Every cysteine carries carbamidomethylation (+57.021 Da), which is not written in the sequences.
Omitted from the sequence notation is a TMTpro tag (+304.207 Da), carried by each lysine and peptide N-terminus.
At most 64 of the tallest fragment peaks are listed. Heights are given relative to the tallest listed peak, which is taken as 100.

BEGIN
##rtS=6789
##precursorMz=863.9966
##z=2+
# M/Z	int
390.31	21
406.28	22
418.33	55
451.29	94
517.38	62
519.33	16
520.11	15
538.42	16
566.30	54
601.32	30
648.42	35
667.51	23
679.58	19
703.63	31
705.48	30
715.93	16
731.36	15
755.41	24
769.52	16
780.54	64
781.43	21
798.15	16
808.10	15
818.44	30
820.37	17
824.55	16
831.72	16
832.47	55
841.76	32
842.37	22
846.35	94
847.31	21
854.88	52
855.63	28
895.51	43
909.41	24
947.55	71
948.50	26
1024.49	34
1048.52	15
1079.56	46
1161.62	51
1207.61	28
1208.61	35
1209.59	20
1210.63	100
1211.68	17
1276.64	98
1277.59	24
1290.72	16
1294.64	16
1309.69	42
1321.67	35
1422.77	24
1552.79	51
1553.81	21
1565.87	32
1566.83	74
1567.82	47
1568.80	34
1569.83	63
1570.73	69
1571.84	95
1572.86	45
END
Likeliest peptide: LVWEDTLDK - 99%
Calculated monoisotopic mass: 1725.9798 Da
Precursor error: -0.7 ppm
Protein: Isoform 2 of Extracellular matrix protein 1 (ECM1, Q16610-2)
Location: 235-243
Taxon: Homo sapiens
Measured neutral mass: 1725.979 Da
Stretches of unproven order: none
Fragment ions: 1210.63 is y_7; 1276.64 is b_8; 451.29 is y_1; 947.55 is b_5; 780.54 is y_4; 517.38 is b_2; 418.33 is b_1; 832.47 is b_4; 566.30 is y_2; 854.88 is precursor-H2O^2; 1161.62 is b_7; 895.51 is y_5; 1309.69 is y_8; 1024.49 is y_6; 948.50 is b_5 13C; 1277.59 is b_8 13C; 390.31 is a_1; 781.43 is y_4 13C; 679.58 is y_3; 1211.68 is y_7 13C; 1048.52 is b_6

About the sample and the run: organism=Homo sapiens. Sample details: strain: HEK293; material: streptavidin pulldown of cell lysate; extract: biotinylated proteins (BASU proximity labelling, streptavidin enrichment); mixed conditions: ZIKV sfRNA-BoxB or control RNA motif, Zika virus or mock infection. Digest: trypsin. Precursors were fragmented using CID; instrument: Q Exactive HF. Fragment tolerance: 0.5 m/z.